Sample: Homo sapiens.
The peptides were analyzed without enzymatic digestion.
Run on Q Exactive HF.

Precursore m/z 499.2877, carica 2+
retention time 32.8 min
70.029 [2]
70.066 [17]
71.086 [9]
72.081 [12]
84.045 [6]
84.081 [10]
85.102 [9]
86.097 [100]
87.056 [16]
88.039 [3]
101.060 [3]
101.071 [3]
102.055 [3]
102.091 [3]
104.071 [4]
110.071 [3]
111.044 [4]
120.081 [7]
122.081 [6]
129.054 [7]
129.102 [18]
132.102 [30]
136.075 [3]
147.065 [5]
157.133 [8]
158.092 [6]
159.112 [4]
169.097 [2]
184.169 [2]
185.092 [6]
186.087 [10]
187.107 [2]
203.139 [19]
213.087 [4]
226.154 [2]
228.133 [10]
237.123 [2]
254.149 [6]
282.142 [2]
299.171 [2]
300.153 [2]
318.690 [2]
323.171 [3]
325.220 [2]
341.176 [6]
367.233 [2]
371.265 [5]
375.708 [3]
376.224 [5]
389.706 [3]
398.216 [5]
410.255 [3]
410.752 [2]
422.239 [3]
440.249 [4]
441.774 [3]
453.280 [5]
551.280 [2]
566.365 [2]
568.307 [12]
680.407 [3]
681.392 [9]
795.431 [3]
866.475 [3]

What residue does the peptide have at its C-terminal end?
Leucine or isoleucine, L/I.

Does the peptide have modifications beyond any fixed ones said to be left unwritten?
No.

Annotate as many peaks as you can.
- y(1), 132.102
- y(2), 203.139
- y(8)(2+), 441.774
- b(2), 213.087
- b(4), 440.249
- b(5), 568.307
- b(6), 681.392
- b(7), 795.431
- b(7)(2+), 398.216
- b(8), 866.475
- y(3)-H2O, 299.171
- y(3)-NH3, 300.153
- b(3)-H2O, 323.171
- b(4)-H2O, 422.239
- b(5)-NH3, 551.280
- b(7)-NH3(2+), 389.706
- a(1), 88.039
- a(2), 185.092
- internal NA-CO, 158.092
- internal NA, 186.087
- internal PK, 226.154
- internal VQ, 228.133
- internal PKV, 325.220
- internal PKVQ, 453.280
- internal PKVQI, 566.365
- internal PKVQIN, 680.407
- imm. P, 70.066
- imm. V, 72.081
- imm. Q-NH3, 84.045
- imm. K-NH3, 84.081
- imm. L/I, 86.097
- imm. N, 87.056
- imm. Q, 101.071

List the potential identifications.
DPKVQINAI
Conf.: near certain, 99%
Other contenders: none

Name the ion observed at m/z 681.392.
Ion: b(6). m/z: 681.392. Corresponds to the first 6 residues (DPKVQI), charge 1+.

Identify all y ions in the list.
y1, y2 and y8.

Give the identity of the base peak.
The peak at m/z 86.097 belongs to imm. L/I, i.e. the immonium ion of leucine or isoleucine.